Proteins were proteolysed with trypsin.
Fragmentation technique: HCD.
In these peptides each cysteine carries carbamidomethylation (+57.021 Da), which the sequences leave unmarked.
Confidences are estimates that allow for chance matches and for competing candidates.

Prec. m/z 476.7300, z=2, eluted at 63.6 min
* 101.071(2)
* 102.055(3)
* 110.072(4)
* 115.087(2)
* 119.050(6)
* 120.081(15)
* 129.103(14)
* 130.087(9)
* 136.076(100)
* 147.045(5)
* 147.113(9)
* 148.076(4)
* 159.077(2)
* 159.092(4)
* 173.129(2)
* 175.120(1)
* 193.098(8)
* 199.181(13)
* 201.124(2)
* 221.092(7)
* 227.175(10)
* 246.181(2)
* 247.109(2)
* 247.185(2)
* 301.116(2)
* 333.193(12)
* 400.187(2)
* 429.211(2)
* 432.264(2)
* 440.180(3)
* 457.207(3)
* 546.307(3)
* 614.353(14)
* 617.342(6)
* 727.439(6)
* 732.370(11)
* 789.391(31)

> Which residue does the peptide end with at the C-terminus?
Lysine (K)

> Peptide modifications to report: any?
Yes, deamidation on N3.

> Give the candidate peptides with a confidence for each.
YGN[Deamidated]ANVWK, very high, 99%

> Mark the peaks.
129.103 [y1-H2O+] | 130.087 [y1-NH3+] | 136.076 [imm. Y] | 147.113 [y1+] | 159.092 [imm. W] | 193.098 [a2+] | 221.092 [b2+] | 301.116 [int N[Deamidated]AN] | 333.193 [y2+] | 432.264 [y3+] | 546.307 [y4+] | 617.342 [y5+] | 732.370 [y6+] | 789.391 [y7+]